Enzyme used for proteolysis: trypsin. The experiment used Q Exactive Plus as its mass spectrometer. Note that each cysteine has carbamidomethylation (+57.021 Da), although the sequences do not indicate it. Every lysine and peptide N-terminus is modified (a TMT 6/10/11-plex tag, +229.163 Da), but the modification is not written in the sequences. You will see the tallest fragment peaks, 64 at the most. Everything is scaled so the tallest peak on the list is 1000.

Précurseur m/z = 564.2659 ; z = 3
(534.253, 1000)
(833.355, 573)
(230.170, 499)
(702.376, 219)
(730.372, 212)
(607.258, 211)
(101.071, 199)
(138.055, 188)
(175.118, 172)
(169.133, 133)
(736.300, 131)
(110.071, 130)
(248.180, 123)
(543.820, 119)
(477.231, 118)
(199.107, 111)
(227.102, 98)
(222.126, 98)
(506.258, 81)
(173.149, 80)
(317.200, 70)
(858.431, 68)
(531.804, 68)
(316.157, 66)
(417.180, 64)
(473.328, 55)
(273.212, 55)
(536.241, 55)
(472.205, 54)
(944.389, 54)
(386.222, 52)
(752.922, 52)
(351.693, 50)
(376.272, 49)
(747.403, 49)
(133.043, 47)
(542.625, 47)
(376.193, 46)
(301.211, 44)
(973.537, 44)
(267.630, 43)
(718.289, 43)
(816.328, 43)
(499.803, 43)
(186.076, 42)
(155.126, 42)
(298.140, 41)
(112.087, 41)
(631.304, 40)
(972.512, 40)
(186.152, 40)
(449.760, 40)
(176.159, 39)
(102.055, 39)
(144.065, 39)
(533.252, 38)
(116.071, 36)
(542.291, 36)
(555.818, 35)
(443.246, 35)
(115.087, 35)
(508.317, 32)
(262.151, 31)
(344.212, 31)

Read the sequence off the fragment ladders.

The precursor, m/z 564.2659 with charge state 3+, has neutral mass 1689.776 Da.

The y series goes from the C-terminus, and its starting value is water plus a proton (19.018):
y1 175.118: +156.100 = R
y2 262.151: +87.033 = S
y3 376.193: +114.042 = N
y5 607.258: +231.065 = a gap that may be A + C(+57.02) (this step gives no order)
y6 736.300: +129.042 = E
y7 833.355: +97.055 = P
From the final y ion to the full peptide (MH+): 857.43 = residues left unassigned

In the b series, reading runs from the N-terminus and begins at a proton (1.007):
b1 317.200: +316.193 = S with the terminal +229.16
b2 477.231: +160.031 = C(+57.02)
b3 534.253: +57.022 = G
b4 631.304: +97.051 = P
b5 730.372: +99.068 = V
b6 858.431: +128.059 = Q

From these steps alone: SCGPVQPE[231.065 Da]NSR.

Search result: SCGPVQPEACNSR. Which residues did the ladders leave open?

231.065 = AC[Carbamidomethyl] (calculated 231.068)
Whole peptide: calculated 1689.777 Da, measured 1689.776.

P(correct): 0.99
Ions assigned:
m/z 175.118: y1+
m/z 262.151: y2+
m/z 376.193: y3+
m/z 607.258: y5+
m/z 736.300: y6+
m/z 833.355: y7+
m/z 417.180: y7++
m/z 317.200: b1+
m/z 477.231: b2+
m/z 534.253: b3+
m/z 631.304: b4+
m/z 730.372: b5+
m/z 858.431: b6+
m/z 718.289: y6-H2O+
m/z 816.328: y7-NH3+
m/z 944.389: y8-NH3+
m/z 472.205: y8-H2O++
m/z 506.258: a3+
m/z 702.376: a5+
m/z 199.107: internal PE-CO
m/z 227.102: internal PE
m/z 298.140: internal PEA
m/z 101.071: imm(Q)
m/z 102.055: imm(E)
m/z 112.087: imm(R-NH3)
m/z 133.043: imm(C(cam))
m/z 230.170: whole tag